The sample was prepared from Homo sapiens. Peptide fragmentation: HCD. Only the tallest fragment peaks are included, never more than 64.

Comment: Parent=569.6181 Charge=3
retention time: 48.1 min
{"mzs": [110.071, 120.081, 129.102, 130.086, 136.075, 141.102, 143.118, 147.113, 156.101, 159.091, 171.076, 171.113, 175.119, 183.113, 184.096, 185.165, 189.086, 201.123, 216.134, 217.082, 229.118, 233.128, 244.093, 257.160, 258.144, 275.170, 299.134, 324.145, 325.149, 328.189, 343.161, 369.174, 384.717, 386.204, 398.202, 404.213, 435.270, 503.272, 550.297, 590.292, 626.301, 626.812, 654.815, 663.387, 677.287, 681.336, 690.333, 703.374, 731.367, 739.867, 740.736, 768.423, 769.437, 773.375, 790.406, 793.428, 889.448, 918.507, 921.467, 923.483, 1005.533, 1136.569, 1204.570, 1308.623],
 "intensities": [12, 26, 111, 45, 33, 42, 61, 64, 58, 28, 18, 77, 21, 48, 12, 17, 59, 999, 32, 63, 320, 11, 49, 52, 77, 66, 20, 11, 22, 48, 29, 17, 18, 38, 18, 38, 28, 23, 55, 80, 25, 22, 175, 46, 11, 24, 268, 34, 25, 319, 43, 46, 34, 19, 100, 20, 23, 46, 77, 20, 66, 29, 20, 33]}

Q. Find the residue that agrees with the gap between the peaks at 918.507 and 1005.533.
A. Measured gap 87.026 versus residue mass 87.032: a match to serine (S).

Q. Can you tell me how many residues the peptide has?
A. Peptide length = 15 residues.

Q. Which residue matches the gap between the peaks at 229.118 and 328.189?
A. The step is 99.071; valine (V) has residue mass 99.068 and matches it.

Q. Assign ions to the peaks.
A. 790.406 (y6), 918.507 (y7), 1005.533 (y8), 503.272 (y8++), 1136.569 (y9), 626.301 (y10++), 1308.623 (y11), 654.815 (y11++), 690.333 (y12++), 739.867 (y13++), 229.118 (b2), 328.189 (b3), 773.375 (y6-NH3), 201.123 (a2), 143.118 (internal VA-CO), 171.113 (internal VA), 216.134 (internal SK), 244.093 (internal AGD), 343.161 (internal VAGD), 159.091 (W immonium)

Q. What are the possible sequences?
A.
1. DIVAGDMSKKSLWEQ, probability 98%

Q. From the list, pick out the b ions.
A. b2 and b3.

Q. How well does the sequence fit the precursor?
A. Against the calculated m/z of 569.6188, the error is -1.2 ppm.

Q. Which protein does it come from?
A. Lymphocyte-specific protein 1 (LSP1, P33241), residues 285 to 299.